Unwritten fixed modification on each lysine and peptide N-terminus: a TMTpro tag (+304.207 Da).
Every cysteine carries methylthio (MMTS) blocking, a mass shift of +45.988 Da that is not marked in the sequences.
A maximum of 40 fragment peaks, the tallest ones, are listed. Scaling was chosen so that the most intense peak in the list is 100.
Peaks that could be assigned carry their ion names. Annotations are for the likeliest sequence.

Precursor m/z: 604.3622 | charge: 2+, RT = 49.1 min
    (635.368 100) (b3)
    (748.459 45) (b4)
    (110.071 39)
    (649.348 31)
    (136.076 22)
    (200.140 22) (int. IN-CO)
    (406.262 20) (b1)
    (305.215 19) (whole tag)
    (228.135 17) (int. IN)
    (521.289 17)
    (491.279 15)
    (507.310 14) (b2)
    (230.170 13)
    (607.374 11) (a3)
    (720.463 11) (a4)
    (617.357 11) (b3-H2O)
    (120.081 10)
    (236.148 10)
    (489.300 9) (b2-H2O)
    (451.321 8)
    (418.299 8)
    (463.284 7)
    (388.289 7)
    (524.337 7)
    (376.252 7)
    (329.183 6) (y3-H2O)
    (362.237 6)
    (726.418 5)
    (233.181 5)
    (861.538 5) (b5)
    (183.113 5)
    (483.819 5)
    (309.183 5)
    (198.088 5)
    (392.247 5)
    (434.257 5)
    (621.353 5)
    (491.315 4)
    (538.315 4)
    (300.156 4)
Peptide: TTQIINIT, good
Mods: only the fixed ones; Calculated mass: 1206.7144 Da; Error: -3.8 ppm; Matched intensity: 52%; Backbone bonds with an ion: 5 of 7; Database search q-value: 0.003; From protein: Nuclear mitotic apparatus protein 1 (NUMA1, Q14980); Precursor neutral mass: 1206.710 Da

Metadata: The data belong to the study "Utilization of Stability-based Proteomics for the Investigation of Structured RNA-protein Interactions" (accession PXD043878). Organism of origin: Homo sapiens. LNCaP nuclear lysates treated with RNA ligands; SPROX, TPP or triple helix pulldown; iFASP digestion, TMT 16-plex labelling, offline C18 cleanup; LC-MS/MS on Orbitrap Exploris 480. Sample conditions: strain: LNCaP; material: nuclear lysate. Digested with trypsin. The peptide ions were fragmented by HCD; the mass spectrometer was Orbitrap Exploris 480.